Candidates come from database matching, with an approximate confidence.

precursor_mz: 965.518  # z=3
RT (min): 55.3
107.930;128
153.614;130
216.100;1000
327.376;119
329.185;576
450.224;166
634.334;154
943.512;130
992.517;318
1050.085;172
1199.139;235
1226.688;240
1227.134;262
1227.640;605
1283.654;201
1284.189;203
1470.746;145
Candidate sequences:
1. TNILGGQNIVETAIDEGVSHVLALSTDK, high, 90%
PTMs: none
Monoisotopic mass: 2893.5033 Da
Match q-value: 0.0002
Precursor neutral mass: 2893.532 Da
Order not shown by the fragments: T1-N2, G5-I9, V10-I14, D15-E16, G17-L22, A23-L24, S25-K28
Ion assignments: b2 216.100, y24++ 13C 1227.640, b3 329.185, y19++ 992.517, y24++ 1227.134, y12 1226.688, y25++ 1283.654, y4 450.224, y6 634.334, y14 1470.746

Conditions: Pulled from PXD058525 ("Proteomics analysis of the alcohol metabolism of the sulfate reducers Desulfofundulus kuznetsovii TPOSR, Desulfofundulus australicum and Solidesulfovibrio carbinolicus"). The sample: material: cells; genotype: wild type; treatment: electron donor: ethanol; dose: 20 mM; medium: sulfate basal medium with cobalt and vitamin B12; time: mid-exponential phase. Digestion protease: trypsin. Measured on Orbitrap Exploris 480 (HCD).